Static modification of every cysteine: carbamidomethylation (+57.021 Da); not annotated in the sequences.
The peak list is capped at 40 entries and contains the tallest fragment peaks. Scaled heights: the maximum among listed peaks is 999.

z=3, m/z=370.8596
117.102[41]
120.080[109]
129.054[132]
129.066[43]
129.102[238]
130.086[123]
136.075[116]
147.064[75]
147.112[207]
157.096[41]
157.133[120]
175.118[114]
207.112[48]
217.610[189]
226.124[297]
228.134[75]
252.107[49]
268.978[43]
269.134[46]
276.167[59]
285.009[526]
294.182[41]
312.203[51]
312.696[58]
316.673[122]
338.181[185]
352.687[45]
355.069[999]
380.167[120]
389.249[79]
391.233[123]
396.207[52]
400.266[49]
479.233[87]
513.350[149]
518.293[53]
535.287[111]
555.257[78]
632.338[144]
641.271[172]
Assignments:
120.080	imm F
129.102	y1-18
130.086	y1-17
147.112	y1
252.107	b3
294.182	y2
316.673	y6^2
380.167	b4
391.233	y3
479.233	b5
535.287	y5
632.338	y6
Call: GGHQVPGSPFK (confidence 0.99)
PTMs: none; Elemental formula: C50H75N15O14; Bonds covered: 7 of 10; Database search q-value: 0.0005; Cleavage: one end was not made by the enzyme

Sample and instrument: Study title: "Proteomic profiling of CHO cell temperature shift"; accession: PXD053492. The sample derives from Cricetulus griseus. Experimental condition: strain: CHO-K1 (monoclonal antibody producing); material: cells; medium: SFM-II; treatment: temperature shift to 31 °C. The proteins were cleaved with trypsin. Note that the data were acquired on Orbitrap Eclipse with HCD fragmentation.